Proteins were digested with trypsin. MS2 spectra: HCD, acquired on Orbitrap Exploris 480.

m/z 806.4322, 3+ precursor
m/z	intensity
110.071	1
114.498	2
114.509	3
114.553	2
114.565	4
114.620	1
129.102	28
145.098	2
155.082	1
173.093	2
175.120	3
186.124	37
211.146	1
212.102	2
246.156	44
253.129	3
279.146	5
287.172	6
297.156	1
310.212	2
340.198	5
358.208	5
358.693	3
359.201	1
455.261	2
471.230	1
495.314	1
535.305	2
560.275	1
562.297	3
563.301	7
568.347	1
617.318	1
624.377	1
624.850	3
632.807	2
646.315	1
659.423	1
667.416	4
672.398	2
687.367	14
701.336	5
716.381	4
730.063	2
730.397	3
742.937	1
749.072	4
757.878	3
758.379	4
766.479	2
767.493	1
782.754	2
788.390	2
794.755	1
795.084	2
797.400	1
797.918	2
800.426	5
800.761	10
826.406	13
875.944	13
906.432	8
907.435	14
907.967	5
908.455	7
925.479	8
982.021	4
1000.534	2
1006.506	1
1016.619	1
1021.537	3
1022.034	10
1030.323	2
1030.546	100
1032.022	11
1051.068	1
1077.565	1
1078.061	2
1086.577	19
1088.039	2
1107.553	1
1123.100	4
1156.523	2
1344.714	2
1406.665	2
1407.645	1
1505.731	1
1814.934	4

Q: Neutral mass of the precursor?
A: Neutral mass: 2416.275 Da; formula: (m/z − 1.00728) × 3.

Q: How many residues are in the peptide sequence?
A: 23 amino acid residues.

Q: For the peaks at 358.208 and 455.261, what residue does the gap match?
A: Peak-to-peak difference 97.053; matches proline (P), residue mass 97.053.

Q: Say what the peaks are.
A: imm. H (110.071), a2 (145.098), b2-H2O (155.082), b2 (173.093), y1 (175.120), int GK (186.124), int PL (211.146), b3-H2O (212.102), y2 (246.156), int TGK (287.172), int PLV (310.212), b4-H2O (340.198), b4 (358.208), y7 2+ (358.693), b5 (455.261), y5-H2O (471.230), y6 (560.275), b6 (568.347), y12 2+ (632.807), int PLVVHL (659.423), b7 (667.416), y13 2+ (701.336), y7 (716.381), y20 3+ (730.063), y20 3+ isotope (730.397), y21 3+ (749.072), y14 2+ (757.878), y14 2+ isotope (758.379), b8 (766.479), y22 3+ (782.754), p-H2O 3+ (800.426), p-NH3 3+ (800.761), y15 2+ (826.406), y16 2+ (875.944), y17 2+ (925.479), y18 2+ (982.021), b10 (1016.619), y19-H2O 2+ (1021.537), y19-NH3 2+ (1022.034), y19 2+ (1030.546), b21-H2O 2+ (1077.565), b21-NH3 2+ (1078.061), b21 2+ (1086.577), y21 2+ (1123.100)

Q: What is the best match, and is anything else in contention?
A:
  ATGKPLVVHLHASQFDRAGADAR, 99%